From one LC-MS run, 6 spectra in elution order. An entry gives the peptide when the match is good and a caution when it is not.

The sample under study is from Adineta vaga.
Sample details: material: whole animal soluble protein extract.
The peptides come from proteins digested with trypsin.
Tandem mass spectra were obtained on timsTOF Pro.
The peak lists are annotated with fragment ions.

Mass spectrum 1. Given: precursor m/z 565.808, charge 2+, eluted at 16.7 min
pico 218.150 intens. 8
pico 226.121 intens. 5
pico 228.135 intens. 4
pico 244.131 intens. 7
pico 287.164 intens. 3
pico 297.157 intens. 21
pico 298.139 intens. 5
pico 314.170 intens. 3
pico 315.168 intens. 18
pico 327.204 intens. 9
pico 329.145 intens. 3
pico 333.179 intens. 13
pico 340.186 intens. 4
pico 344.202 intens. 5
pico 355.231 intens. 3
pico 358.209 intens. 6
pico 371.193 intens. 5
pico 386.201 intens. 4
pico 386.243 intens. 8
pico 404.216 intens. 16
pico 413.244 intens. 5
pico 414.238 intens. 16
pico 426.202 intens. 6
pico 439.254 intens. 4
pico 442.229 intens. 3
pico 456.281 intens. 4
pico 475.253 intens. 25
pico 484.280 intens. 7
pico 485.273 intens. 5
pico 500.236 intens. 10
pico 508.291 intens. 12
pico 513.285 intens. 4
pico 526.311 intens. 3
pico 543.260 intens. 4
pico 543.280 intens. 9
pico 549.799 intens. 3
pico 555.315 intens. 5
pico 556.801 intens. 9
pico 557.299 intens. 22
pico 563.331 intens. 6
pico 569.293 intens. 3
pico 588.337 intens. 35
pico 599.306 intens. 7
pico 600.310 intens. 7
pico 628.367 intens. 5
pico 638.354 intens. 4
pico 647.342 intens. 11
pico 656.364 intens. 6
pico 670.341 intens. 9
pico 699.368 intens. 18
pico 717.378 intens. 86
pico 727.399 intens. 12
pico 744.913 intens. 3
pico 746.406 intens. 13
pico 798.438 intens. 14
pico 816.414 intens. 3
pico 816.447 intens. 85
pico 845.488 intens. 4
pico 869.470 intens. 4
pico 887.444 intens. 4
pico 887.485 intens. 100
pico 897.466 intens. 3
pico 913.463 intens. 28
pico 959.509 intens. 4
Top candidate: not identified
Precursor neutral mass: 1129.601 Da

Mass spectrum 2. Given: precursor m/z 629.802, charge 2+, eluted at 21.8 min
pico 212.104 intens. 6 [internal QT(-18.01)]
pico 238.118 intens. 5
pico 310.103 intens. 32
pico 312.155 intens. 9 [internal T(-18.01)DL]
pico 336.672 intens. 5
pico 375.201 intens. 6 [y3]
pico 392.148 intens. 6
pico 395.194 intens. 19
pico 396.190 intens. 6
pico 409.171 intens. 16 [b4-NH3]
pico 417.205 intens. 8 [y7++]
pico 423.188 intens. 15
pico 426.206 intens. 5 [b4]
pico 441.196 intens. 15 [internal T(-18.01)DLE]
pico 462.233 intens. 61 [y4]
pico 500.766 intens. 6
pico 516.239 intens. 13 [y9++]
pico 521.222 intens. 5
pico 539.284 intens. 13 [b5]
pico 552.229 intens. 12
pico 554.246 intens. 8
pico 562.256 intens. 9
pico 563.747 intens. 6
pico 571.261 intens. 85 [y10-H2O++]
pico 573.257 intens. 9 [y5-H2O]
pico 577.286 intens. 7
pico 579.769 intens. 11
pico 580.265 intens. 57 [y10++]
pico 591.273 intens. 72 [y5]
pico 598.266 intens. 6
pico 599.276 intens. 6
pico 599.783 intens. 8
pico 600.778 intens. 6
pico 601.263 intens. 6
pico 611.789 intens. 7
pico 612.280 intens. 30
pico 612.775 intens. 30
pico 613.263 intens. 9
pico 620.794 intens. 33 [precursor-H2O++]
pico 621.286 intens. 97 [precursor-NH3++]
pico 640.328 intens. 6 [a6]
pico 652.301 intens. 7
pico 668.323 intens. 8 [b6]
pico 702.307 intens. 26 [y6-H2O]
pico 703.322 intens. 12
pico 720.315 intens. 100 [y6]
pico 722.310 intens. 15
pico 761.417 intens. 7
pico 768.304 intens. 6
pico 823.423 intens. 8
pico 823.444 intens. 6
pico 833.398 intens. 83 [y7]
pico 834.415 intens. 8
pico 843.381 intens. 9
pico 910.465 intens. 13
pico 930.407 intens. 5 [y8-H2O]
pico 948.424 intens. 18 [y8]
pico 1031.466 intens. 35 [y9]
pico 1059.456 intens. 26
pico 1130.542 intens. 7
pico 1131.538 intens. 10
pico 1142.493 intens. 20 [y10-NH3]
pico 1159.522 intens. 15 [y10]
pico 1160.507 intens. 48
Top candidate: VQT(-18.01)DLEESAER
Chance of being right: 0.80
Lower-ranked matches: VQTD(-18.01)LEESAER, 0.10
Precursor neutral mass: 1257.589 Da

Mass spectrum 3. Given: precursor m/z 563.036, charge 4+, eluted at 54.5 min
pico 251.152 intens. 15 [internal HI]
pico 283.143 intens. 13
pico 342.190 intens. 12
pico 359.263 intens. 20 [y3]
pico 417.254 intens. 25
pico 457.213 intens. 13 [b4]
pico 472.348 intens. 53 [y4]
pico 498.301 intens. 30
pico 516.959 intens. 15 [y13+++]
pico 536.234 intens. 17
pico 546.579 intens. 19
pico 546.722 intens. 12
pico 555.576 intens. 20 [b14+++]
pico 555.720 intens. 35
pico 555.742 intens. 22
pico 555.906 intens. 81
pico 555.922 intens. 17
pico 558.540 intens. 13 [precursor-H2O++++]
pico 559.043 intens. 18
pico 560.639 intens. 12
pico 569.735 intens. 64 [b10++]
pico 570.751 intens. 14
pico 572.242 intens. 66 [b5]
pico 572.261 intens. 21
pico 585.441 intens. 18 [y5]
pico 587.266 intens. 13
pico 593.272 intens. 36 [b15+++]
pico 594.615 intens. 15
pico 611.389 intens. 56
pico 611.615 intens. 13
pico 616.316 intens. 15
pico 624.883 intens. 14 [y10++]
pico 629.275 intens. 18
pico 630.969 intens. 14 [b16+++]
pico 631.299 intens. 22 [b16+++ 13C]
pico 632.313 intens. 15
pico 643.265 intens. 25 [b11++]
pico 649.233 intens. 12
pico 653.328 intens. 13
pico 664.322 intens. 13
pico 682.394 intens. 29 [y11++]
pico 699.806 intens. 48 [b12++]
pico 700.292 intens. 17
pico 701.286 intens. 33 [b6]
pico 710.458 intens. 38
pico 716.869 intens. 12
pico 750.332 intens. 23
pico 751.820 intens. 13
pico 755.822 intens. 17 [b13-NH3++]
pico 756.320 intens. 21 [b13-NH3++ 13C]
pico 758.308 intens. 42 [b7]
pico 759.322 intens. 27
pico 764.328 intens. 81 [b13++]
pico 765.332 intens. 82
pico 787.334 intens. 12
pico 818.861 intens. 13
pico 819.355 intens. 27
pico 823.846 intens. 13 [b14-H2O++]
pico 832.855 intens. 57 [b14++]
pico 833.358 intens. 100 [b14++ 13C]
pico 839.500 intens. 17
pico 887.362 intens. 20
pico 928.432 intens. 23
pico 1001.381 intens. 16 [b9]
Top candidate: (+27.99)-AKNDDEGQDHFIEHILIVK
Chance of being right: 0.70
Lower-ranked matches: something unlisted, 0.30
Precursor neutral mass: 2248.115 Da

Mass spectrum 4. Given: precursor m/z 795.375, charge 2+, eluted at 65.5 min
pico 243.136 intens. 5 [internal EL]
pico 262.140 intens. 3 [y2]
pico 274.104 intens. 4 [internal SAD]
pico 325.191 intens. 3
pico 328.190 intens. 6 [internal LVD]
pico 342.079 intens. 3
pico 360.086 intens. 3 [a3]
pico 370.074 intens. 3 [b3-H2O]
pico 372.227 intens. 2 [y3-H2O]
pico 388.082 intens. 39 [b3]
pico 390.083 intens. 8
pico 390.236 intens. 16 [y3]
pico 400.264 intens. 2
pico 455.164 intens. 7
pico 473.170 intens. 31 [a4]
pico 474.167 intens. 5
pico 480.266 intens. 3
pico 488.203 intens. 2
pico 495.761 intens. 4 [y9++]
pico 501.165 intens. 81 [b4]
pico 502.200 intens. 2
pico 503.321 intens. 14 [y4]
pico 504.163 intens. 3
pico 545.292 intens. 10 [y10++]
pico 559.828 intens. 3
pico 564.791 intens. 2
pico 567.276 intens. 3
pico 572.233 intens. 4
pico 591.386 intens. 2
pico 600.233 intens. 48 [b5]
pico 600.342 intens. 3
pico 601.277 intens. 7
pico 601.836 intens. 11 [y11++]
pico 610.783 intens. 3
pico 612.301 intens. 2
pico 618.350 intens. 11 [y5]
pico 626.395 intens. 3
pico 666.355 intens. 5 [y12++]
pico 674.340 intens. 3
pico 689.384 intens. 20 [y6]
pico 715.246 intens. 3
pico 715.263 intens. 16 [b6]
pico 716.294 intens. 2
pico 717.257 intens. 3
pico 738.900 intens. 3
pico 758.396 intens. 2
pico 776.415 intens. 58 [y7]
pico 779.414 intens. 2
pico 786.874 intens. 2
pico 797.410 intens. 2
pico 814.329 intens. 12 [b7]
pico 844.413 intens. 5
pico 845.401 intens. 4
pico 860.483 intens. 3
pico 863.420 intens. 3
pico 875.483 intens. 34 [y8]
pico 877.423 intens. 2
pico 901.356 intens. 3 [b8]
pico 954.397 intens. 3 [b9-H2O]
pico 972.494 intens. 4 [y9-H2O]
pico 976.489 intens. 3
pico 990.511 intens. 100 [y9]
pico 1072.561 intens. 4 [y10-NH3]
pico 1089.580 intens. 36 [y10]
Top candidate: C(+39.99)DELVDVSADIKDK
Chance of being right: 0.75
Lower-ranked matches: something unlisted, 0.25
Precursor neutral mass: 1588.735 Da

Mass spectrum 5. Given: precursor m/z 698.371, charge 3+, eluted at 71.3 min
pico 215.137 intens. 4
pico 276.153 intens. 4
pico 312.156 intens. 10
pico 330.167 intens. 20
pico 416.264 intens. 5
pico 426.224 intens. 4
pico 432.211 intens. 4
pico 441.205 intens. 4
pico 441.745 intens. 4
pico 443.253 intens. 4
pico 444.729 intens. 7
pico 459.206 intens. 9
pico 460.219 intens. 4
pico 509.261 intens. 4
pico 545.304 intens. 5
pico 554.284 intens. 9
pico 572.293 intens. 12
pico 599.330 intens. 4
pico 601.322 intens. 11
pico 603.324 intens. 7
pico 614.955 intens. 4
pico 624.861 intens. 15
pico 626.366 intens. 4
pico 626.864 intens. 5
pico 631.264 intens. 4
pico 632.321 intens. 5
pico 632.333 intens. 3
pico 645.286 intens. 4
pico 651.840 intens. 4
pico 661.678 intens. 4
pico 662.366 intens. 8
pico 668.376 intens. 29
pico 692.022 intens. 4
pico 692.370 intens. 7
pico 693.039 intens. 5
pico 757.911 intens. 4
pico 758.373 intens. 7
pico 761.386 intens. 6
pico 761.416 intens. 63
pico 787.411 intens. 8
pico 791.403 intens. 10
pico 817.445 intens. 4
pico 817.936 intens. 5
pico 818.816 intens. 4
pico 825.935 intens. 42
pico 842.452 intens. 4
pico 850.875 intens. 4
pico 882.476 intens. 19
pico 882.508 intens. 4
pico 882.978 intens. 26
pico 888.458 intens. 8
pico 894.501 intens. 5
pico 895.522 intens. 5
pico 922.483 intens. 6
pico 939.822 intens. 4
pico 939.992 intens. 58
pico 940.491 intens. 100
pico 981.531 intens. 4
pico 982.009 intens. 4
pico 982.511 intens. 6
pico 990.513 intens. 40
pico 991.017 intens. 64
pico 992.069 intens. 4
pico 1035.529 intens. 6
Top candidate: unknown
Precursor neutral mass: 2092.091 Da

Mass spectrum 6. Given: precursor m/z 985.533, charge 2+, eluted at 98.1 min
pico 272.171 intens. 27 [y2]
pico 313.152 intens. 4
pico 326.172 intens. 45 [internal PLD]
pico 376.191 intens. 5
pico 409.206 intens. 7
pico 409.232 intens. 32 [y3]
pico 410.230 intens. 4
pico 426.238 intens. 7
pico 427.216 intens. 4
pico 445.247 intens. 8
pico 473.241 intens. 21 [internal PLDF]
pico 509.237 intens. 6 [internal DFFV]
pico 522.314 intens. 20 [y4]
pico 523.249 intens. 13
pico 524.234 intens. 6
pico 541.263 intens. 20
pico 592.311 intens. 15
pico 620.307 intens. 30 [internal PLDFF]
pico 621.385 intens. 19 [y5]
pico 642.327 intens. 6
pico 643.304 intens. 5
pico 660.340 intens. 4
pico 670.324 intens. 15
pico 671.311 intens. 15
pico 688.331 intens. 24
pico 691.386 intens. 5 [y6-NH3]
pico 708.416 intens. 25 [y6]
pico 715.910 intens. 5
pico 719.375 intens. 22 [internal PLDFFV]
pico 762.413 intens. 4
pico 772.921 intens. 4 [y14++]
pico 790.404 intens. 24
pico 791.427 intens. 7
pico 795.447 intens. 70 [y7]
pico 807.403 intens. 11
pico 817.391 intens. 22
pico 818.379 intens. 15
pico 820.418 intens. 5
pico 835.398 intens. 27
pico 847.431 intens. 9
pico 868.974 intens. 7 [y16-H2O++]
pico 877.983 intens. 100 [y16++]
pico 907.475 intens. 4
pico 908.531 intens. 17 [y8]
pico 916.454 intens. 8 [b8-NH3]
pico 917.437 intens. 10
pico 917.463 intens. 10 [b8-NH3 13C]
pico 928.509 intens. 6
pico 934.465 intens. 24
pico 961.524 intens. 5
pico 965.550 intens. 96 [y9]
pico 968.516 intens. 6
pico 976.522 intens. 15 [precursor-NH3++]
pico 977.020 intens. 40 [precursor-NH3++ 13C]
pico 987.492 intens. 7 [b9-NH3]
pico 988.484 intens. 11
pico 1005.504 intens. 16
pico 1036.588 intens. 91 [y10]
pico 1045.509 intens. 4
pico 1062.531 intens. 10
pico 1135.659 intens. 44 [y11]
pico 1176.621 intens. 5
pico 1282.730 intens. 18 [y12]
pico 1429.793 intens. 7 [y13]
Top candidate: N(+0.98)VPLDFFVAGISSVIHPR via the M+1 peak
Chance of being right: 0.90
Lower-ranked matches: none
PTMs: deamidation on N1
Bonds covered: 14 of 17
Precursor neutral mass: 1969.051 Da (M+1 peak)